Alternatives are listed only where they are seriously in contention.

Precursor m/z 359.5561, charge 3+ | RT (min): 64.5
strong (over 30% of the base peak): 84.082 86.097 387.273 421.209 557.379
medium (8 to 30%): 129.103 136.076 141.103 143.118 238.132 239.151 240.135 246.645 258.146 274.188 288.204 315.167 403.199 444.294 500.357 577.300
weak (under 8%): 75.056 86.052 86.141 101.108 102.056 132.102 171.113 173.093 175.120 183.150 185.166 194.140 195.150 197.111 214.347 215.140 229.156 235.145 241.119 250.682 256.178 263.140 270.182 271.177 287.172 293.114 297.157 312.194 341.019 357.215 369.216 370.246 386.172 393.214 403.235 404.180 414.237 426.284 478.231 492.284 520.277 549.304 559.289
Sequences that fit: {"KEYVGIVRL": "99%"}
Precursor error: +6.9 ppm | Share of listed intensity explained: 76% | Bonds covered: 7 of 8 | Protein match: H/ACA ribonucleoprotein complex subunit DKC1 (DKC1, O60832) | Organism: Homo sapiens
Peak annotations: 86.097 [imm L/I] | 387.273 [y3] | 557.379 [y5] | 84.082 [imm K-NH3] | 421.209 [b3] | 143.118 [int(GI-CO)] | 577.300 [b5] | 500.357 [y4] | 288.204 [y2] | 240.135 [b2-H2O] | 403.199 [b3-H2O] | 258.146 [b2] | 136.076 [imm Y] | 271.177 [y2-NH3] | 241.119 [b2-NH3] | 101.108 [a1] | 171.113 [int(GI)] | 404.180 [b3-NH3] | 559.289 [b5-H2O] | 256.178 [int(VR)] | 520.277 [b4] | 549.304 [a5] | 235.145 [int(YV-CO)] | 370.246 [y3-NH3] | 250.682 [y4(2+)] | 132.102 [y1] | 194.140 [y3(2+)] | 102.056 [imm E] | 393.214 [a3] | 293.114 [int(EY)] | 426.284 [int(GIVR)] | 492.284 [a4] | 270.182 [int(VGI)] | 263.140 [int(YV)]

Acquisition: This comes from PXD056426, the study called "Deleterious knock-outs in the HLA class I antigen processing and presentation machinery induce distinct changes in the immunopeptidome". The material is from Homo sapiens. Recorded for this sample: strain: HAP1; material: cultured cells; extract: HLA class I immunopeptides (W6/32 immunoprecipitation). Proteolytic digestion was not part of the sample preparation. Instrument: Q Exactive HF, HCD.